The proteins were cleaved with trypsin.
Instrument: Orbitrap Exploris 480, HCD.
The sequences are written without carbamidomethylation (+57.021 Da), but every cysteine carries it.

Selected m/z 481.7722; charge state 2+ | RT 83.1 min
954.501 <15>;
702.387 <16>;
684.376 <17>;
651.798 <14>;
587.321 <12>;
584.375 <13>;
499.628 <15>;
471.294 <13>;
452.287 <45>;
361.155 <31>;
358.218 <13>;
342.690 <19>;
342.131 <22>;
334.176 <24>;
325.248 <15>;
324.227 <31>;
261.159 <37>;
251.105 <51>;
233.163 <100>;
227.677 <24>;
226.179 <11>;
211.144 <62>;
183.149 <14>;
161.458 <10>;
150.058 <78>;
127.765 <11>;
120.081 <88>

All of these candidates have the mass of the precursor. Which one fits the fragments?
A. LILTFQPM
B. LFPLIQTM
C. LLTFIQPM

Candidate B. Looking at matched b and y ions, we get 1 for A, 6 for B and 1 for C.

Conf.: 99%
Peak labels: 150.058 -> y1, 251.105 -> y2, 702.387 -> y6, 261.159 -> b2, 471.294 -> b4, 584.375 -> b5, 361.155 -> y3-H2O, 587.321 -> y5-H2O, 684.376 -> y6-H2O, 233.163 -> a2, 183.149 -> int(PL-CO), 211.144 -> int(PL), 324.227 -> int(PLI), 452.287 -> int(PLIQ), 120.081 -> imm F